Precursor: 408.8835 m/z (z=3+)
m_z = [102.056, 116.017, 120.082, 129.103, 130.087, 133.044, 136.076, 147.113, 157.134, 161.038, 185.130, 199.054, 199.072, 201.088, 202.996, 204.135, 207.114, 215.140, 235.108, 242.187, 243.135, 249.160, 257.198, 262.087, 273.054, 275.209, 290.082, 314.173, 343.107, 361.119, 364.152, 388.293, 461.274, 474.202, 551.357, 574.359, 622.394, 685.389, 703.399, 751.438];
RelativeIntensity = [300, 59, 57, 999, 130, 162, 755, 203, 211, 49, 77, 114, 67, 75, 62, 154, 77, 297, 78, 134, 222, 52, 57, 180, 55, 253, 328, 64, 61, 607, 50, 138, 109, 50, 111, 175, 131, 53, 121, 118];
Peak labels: y(1) +K = 147.113, y(2) +K = 275.209, y(3) +L = 388.293, y(4) +Y = 551.357, y(5) +A = 622.394, y(6) +E = 751.438, b(2) +C[Carbamidomethyl]E = 290.082, b(3) +A = 361.119, b(4) +L = 474.202, y(1)-H2O = 129.103, y(1)-NH3 = 130.087, y(2)-H2O = 257.198, b(3)-H2O = 343.107, a(1) = 133.044, a(2) = 262.087, internal AL-CO = 157.134, internal AL = 185.130, internal EA = 201.088, internal AY-CO = 207.114, internal LE-CO = 215.140, internal AY = 235.108, internal LK = 242.187, internal LE = 243.135, internal EAL = 314.173, internal EAY = 364.152, imm. E = 102.056, imm. Y = 136.076
Assignment: C[Carbamidomethyl]EALEAYLKK [0.99]
Share of listed intensity explained: 84%
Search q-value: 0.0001
Order not fixed by the main ion series: C1-E2

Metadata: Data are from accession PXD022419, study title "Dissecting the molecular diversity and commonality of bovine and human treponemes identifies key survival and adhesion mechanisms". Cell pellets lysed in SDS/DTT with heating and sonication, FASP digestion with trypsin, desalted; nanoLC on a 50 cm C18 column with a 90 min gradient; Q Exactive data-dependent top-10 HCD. Recorded for this sample: organism: Treponema sp. T19; material: cell pellet. The digest was prepared with trypsin. Instrument | Q Exactive.